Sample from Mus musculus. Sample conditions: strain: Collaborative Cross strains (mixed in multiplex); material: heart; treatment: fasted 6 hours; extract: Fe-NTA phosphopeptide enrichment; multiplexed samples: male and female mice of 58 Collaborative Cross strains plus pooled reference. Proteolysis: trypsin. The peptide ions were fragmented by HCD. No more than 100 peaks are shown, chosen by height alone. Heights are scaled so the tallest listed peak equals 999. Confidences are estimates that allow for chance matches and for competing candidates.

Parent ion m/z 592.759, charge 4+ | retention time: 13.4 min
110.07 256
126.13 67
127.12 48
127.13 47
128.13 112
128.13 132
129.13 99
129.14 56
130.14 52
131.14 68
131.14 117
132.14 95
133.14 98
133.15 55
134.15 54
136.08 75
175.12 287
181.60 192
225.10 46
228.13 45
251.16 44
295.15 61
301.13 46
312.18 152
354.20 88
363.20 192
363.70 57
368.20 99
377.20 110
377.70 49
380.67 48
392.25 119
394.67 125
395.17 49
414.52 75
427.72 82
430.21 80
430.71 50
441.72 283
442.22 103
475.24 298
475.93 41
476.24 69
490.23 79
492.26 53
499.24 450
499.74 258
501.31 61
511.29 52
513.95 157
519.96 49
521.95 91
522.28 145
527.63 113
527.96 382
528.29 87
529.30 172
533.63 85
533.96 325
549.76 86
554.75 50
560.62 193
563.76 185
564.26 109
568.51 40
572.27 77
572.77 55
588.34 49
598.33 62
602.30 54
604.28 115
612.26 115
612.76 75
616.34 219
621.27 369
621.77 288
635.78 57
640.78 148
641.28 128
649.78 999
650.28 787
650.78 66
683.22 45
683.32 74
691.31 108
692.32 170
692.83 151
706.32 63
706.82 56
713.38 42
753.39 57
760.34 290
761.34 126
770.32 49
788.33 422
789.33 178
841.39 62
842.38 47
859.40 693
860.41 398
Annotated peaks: 110.07 immonium H, 126.13 reporter ion, 127.12 reporter ion, 127.13 reporter ion, 128.13 reporter ion, 128.13 reporter ion, 129.13 reporter ion, 129.14 reporter ion, 130.14 reporter ion, 131.14 reporter ion, 131.14 reporter ion, 132.14 reporter ion, 133.14 reporter ion, 133.15 reporter ion, 134.15 reporter ion, 136.08 immonium Y, 175.12 y1, 225.10 int HS, 295.15 y2-NH3, 301.13 int YH, 312.18 y2, 368.20 b4-H2O²⁺, 377.20 b4²⁺, 377.70 b4²⁺ iso1, 380.67 y6-H3PO4²⁺, 392.25 b1, 414.52 b8³⁺, 430.21 y7-H3PO4²⁺, 430.71 y7-H3PO4²⁺ iso1, 441.72 b5²⁺, 442.22 b5²⁺ iso1, 475.24 y3, 476.24 y3 iso1, 490.23 b6-H2O²⁺, 499.24 b6²⁺, 499.74 b6²⁺ iso1, 501.31 a2, 511.29 b2-H2O, 529.30 b2, 554.75 b7-H2O²⁺, 563.76 b7²⁺, 564.26 b7²⁺ iso1, 588.34 a3, 598.33 b3-H2O, 604.28 y4, 612.26 b8-H2O²⁺, 612.76 b8-H2O²⁺ iso1, 616.34 b3, 621.27 b8²⁺, 621.77 b8²⁺ iso1, 640.78 b9-H2O²⁺, 641.28 b9-H2O²⁺ iso1, 649.78 b9²⁺, 650.28 b9²⁺ iso1, 650.78 b9²⁺ iso2, 691.31 y5, 706.32 b10²⁺, 706.82 b10²⁺ iso1, 753.39 b4, 760.34 y6-H3PO4, 761.34 y6-H3PO4 iso1, 859.40 y7-H3PO4, 860.41 y7-H3PO4 iso1
Possible sequences: {"(+304.21)-SHSHEDEDGIVS(+79.97)SEYHR": "98%"}
Molecular formula: C89[13C]7H144N27[15N]2O39P
Share of listed intensity explained: 70%
Species: Mus musculus
Observed mass: 2367.007 Da
Residues the ladder does not order: V11-S12